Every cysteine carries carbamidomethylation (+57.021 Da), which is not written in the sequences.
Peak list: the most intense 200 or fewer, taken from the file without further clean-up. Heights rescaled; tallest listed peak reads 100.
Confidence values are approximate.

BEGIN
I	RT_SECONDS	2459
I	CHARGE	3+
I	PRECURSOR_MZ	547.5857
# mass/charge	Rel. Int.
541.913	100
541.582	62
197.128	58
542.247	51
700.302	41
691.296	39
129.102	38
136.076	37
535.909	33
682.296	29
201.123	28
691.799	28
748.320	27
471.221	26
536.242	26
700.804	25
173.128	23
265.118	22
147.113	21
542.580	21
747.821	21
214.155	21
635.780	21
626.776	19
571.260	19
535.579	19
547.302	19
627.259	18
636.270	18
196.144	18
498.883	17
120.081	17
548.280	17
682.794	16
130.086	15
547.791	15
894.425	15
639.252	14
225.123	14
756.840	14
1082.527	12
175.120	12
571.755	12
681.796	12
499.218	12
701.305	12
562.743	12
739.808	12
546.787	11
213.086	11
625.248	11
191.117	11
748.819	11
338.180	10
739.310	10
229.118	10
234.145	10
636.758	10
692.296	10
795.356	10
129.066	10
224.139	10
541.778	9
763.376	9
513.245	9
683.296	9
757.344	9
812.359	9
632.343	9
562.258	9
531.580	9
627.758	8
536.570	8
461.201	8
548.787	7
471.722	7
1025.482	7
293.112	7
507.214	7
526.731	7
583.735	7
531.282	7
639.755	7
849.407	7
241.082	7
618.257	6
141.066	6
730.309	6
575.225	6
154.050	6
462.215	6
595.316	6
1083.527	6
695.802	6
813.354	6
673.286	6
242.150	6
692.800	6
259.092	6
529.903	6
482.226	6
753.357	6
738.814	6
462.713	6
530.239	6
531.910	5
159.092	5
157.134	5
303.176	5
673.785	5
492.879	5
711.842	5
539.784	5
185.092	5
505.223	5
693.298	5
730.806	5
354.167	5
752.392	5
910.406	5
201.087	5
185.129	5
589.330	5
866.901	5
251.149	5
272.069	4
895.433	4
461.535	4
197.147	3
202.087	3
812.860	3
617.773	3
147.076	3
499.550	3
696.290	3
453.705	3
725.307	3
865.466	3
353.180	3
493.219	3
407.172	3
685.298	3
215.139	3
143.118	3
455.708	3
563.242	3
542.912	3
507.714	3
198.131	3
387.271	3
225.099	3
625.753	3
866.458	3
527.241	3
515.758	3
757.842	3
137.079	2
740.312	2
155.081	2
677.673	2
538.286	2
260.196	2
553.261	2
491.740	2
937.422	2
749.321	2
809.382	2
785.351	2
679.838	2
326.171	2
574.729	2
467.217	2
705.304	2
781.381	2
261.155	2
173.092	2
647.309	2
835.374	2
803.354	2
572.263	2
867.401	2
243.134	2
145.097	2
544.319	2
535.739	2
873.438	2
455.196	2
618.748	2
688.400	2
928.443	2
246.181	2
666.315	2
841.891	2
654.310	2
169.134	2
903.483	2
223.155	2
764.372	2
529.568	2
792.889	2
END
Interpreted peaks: 147.113 y1, 234.145 y2, 589.330 y5, 688.400 y6, 903.483 y8, 535.739 y9^2, 571.260 y10^2, 635.780 y11^2, 700.302 y12^2, 756.840 y13^2, 242.150 b2, 129.102 y1-H2O, 130.086 y1-NH3, 526.731 y9-H2O^2, 562.258 y10-H2O^2, 562.743 y10-NH3^2, 626.776 y11-H2O^2, 691.296 y12-H2O^2, 224.139 b2-H2O, 225.123 b2-NH3, 353.180 b3-H2O, 354.167 b3-NH3, 482.226 b4-H2O, 553.261 b5-H2O, 214.155 a2, 541.582 prec-H2O^3, 541.913 prec-NH3^3, 542.247 prec-NH3^3 13C, 542.580 prec-NH3^3 13C2, 542.912 prec-NH3^3 13C3, 563.242 y10-NH3^2 13C, 691.799 y12-H2O^2 13C, 692.296 y12-H2O^2 13C2, 692.800 y12-H2O^2 13C3, 700.804 y12^2 13C, 701.305 y12^2 13C2, 757.344 y13^2 13C, 757.842 y13^2 13C2
Likeliest peptide: QLEEAESQVNQLSK with a calcium ion in place of two protons (+37.947 Da) (unlocalised)
Assignment confidence: very likely, 90%
Measured neutral mass: 1639.735 Da

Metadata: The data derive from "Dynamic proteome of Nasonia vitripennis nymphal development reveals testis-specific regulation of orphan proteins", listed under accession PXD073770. Sample origin: Nasonia vitripennis. The sample was digested using trypsin. These spectra were measured on Q Exactive HF.